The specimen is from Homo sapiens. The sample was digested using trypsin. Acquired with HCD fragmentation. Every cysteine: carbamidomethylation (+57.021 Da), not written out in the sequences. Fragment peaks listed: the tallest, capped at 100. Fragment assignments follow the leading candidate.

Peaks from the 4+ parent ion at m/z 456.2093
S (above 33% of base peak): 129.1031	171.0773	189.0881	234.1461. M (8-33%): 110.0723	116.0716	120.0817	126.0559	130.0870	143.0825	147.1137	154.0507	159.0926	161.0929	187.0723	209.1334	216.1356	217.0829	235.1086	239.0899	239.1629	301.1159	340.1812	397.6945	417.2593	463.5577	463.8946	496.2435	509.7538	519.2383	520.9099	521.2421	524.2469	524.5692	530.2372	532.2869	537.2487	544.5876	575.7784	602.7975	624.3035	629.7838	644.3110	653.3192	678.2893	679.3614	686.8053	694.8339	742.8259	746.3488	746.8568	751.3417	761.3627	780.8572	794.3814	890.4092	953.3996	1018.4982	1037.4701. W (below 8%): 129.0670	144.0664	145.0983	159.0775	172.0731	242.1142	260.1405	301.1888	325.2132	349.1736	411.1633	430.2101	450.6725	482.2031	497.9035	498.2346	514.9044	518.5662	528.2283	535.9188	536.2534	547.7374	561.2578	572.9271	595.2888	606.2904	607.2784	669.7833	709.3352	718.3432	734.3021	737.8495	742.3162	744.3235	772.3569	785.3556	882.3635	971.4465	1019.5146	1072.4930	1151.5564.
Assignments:
- H immonium, 110.07
- F immonium, 120.08
- y1-H2O, 129.10
- y1-NH3, 130.09
- y1, 147.11
- W immonium, 159.09
- a2, 189.09
- y2-H2O, 216.14
- b2, 217.08
- y2, 234.15
- internal ENG, 301.12
- y3, 349.17
- y4, 496.24
- y12^3, 497.90
- y12^3 isotope, 498.23
- y8^2, 509.75
- y13^3, 535.92
- y13^3 isotope, 536.25
- y9^2, 602.80
- y5-H2O, 606.29
- y5-NH3, 607.28
- y5, 624.30
- y10-H2O^2, 644.31
- y10^2, 653.32
- y12^2, 746.35
- y12^2 isotope, 746.86
- y6, 761.36
- y7, 890.41
- y8, 1018.50
Suggested sequence: SENGETWKEHQFDSK
Confidence: firm
Modifications: none
Error: +6.3 ppm
Intensity explained: 41%
Cleavages seen: 12 of 14
Taxon: Homo sapiens